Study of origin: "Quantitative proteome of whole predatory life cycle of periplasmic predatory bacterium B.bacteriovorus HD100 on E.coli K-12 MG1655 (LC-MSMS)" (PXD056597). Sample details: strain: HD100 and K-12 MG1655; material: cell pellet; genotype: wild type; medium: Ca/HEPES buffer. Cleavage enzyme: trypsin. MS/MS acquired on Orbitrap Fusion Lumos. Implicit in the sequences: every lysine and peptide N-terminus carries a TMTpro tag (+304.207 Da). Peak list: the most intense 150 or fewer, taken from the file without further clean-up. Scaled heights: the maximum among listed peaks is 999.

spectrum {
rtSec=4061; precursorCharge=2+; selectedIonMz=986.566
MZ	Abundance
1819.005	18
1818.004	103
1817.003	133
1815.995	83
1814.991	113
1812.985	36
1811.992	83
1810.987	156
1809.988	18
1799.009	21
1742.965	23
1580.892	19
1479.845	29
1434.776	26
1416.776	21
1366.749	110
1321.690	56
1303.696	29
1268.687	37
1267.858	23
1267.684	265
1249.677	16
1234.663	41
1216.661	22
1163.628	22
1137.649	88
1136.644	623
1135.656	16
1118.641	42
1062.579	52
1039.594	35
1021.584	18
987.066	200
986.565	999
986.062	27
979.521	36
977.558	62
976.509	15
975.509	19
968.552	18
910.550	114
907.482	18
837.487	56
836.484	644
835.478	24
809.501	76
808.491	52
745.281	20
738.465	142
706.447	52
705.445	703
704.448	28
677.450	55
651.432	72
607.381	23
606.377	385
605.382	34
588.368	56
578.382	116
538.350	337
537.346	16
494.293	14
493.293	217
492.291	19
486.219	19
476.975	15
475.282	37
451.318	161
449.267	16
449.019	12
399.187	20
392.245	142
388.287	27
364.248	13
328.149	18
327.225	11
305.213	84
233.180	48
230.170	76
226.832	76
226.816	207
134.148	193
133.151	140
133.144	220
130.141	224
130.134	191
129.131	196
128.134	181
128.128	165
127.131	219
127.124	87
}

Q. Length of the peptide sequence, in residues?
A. The peptide is 13 residues long.

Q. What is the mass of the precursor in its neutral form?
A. The neutral mass is 1971.117 Da, from (m/z − 1.00728) × 2.

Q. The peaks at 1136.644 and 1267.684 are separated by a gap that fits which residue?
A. Taking the difference yields 131.040, in agreement with methionine (M), residue mass 131.040.

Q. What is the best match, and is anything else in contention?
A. STIVMPETASISK
Estimated confidence: very high

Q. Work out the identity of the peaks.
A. 451.318 [y1]; 538.350 [y2]; 651.432 [y3]; 738.465 [y4]; 809.501 [y5]; 910.550 [y6]; 1039.594 [y7]; 1136.644 [y8]; 1267.684 [y9]; 1366.749 [y10]; 1479.845 [y11]; 1580.892 [y12]; 392.245 [b1]; 493.293 [b2]; 606.377 [b3]; 705.445 [b4]; 836.484 [b5]; 1062.579 [b7]; 1163.628 [b8]; 1234.663 [b9]; 1321.690 [b10]; 1434.776 [b11]; 1021.584 [y7-H2O]; 1118.641 [y8-H2O]; 1249.677 [y9-H2O]; 475.282 [b2-H2O]; 588.368 [b3-H2O]; 1216.661 [b9-H2O]; 1303.696 [b10-H2O]; 1416.776 [b11-H2O]; 364.248 [a1]; 578.382 [a3]; 677.450 [a4]; 808.491 [a5]; 977.558 [parent-H2O++]; 986.565 [parent++]; 328.149 [internal PET]; 399.187 [internal PETA]; 486.219 [internal PETAS]; 305.213 [intact tag]; 127.124 [reporter ion]; 127.131 [reporter ion]; 128.128 [reporter ion]; 128.134 [reporter ion]; 129.131 [reporter ion]; 130.134 [reporter ion]; 130.141 [reporter ion]; 133.144 [reporter ion]; 133.151 [reporter ion]; 134.148 [reporter ion]; 494.293 [b2 isotope]; 607.381 [b3 isotope]; 706.447 [b4 isotope]; 837.487 [b5 isotope]; 987.066 [parent++ isotope]; 1137.649 [y8 isotope]; 1268.687 [y9 isotope]

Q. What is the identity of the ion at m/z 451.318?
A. m/z 451.318 is assigned as y1, that is, the last residue (K), charge 1+.

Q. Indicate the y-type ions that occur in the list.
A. y1, y2, y3, y4, y5, y6, y7, y8, y9, y10, y11 and y12.